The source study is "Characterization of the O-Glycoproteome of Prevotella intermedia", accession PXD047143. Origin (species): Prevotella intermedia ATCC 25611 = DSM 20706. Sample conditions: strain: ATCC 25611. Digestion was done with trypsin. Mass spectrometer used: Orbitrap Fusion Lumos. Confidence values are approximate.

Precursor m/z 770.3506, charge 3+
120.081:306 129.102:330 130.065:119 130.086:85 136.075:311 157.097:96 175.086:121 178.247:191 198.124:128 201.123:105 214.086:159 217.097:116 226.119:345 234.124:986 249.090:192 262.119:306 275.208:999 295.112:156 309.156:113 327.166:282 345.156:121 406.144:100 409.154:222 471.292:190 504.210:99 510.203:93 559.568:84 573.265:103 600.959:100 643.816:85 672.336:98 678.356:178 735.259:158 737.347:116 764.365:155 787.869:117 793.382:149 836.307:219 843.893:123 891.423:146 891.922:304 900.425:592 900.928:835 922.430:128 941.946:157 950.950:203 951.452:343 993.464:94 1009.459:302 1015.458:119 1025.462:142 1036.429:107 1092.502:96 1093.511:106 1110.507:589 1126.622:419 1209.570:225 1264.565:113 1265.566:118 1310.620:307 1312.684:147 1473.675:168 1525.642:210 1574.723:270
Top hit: NFM[Oxidation]TPQTYTVTSEDGQW[Dioxidation]KK (85%); or other (15%)
Theoretical neutral mass: 2308.0318 Da
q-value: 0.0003
Precursor neutral mass: 2308.030 Da
Residues whose order the peaks leave open: N1-F2, P5-Q6, G15-W17
Identified fragments: 120.081 (imm. F), 129.102 (y1-H2O), 130.086 (y1-NH3), 136.075 (imm. Y), 198.124 (int PQ-CO), 201.123 (int TV), 226.119 (int PQ), 234.124 (a2), 249.090 (int M[Oxidation]T), 262.119 (b2), 275.208 (y2), 295.112 (int FM[Oxidation]), 309.156 (int TPQ-H2O), 327.166 (int TPQ), 345.156 (b3-CH4SO), 409.154 (b3), 510.203 (b4), 678.356 (y5), 737.347 (y12++), 787.869 (y13++), 793.382 (y6), 891.423 (y15-H2O++), 891.922 (y15-H2O++ isotope), 900.425 (y15++), 900.928 (y15++ isotope), 922.430 (y7), 941.946 (y16-H2O++), 950.950 (y16++), 951.452 (y16++ isotope), 1009.459 (y8), 1015.458 (y17-H2O++), 1092.502 (y9-H2O), 1093.511 (y9-H2O isotope), 1110.507 (y9), 1209.570 (y10), 1310.620 (y11), 1473.675 (y12), 1574.723 (y13)